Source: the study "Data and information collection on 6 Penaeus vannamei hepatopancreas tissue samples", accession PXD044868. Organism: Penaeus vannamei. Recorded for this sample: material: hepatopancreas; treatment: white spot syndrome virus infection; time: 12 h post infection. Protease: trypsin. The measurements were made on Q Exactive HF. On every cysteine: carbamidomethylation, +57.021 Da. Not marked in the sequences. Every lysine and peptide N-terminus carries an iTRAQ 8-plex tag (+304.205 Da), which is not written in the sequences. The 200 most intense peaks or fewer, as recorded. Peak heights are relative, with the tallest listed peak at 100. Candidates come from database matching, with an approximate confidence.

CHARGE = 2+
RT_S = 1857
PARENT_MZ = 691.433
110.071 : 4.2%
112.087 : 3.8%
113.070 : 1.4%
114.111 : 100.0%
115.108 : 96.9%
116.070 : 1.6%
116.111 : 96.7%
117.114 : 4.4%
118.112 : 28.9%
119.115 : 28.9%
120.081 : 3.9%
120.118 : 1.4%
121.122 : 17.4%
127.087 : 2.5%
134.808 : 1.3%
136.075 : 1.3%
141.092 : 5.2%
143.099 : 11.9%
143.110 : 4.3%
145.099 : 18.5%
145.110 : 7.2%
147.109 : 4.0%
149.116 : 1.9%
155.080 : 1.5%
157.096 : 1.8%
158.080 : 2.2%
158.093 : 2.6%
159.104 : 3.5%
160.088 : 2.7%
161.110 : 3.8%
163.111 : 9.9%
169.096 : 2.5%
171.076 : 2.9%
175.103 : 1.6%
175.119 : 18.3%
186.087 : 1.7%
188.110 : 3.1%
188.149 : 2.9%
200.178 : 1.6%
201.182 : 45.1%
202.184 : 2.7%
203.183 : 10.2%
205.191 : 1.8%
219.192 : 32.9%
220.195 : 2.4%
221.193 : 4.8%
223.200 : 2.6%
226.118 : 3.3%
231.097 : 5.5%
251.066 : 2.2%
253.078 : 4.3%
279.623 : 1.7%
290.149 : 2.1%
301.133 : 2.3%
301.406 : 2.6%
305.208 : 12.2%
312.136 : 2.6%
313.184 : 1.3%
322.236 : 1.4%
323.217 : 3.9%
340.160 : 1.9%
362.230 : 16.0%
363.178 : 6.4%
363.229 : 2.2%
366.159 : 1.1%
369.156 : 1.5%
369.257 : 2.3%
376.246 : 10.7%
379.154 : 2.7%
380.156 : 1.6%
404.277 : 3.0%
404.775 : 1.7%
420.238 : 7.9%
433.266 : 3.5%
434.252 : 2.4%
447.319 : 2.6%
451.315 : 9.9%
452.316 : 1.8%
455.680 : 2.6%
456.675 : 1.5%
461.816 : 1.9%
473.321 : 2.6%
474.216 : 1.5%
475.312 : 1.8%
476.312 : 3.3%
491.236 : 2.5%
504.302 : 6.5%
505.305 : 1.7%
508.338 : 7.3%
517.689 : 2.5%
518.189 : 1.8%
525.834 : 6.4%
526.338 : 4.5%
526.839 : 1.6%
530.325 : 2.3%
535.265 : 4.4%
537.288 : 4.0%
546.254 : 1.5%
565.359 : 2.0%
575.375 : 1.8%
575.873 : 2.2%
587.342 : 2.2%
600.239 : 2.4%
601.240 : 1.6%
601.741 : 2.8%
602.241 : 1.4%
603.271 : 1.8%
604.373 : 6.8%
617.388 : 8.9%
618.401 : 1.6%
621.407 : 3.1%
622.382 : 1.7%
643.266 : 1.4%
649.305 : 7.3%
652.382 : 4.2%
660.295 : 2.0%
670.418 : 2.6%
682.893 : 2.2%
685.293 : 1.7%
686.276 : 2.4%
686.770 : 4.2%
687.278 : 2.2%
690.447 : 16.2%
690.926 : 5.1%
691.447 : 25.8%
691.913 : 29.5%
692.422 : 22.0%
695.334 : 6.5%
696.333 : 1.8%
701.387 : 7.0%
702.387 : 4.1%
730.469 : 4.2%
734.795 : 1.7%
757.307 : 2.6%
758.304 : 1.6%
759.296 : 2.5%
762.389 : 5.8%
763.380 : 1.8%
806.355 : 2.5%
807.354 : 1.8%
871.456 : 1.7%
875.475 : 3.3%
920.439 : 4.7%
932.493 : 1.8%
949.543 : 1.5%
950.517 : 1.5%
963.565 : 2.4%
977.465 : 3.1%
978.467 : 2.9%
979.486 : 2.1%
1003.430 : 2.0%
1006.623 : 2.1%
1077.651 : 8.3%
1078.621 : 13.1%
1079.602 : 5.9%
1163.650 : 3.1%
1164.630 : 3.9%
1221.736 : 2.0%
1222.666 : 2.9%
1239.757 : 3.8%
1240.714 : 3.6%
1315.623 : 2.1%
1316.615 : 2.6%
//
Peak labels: 114.111 tag reporter, 115.108 tag reporter, 116.111 tag reporter, 118.112 tag reporter, 119.115 tag reporter, 121.122 tag reporter, 305.208 intact tag, 376.246 b1, 451.315 y1, 617.388 b4, 508.338 y2, 504.302 b3, 117.114 tag reporter, 730.469 b5, 652.382 y4, 433.266 b2, 476.312 a3, 1006.623 y8, 565.359 y3, 452.316 y1 iso1, 505.305 b3 iso1, 120.118 tag reporter
Likeliest peptide: AGAIISGGK (fairly high, 90%)
Chemical formula: C47[13C]14H108N16[15N]2O17
Theoretical neutral mass: 1380.8550 Da
Intensity explained: 41%
Bonds covered: 8 of 8
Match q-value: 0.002
Protein: Succinate--CoA ligase [ADP/GDP-forming] subunit alpha, mitochondrial (C7M84_021485, A0A3R7PBU9)
Protein positions: 276-284
Protein's organism: Penaeus vannamei
Measured neutral mass: 1380.851 Da
Specificity: one end was not made by the enzyme
Order taken from the database: none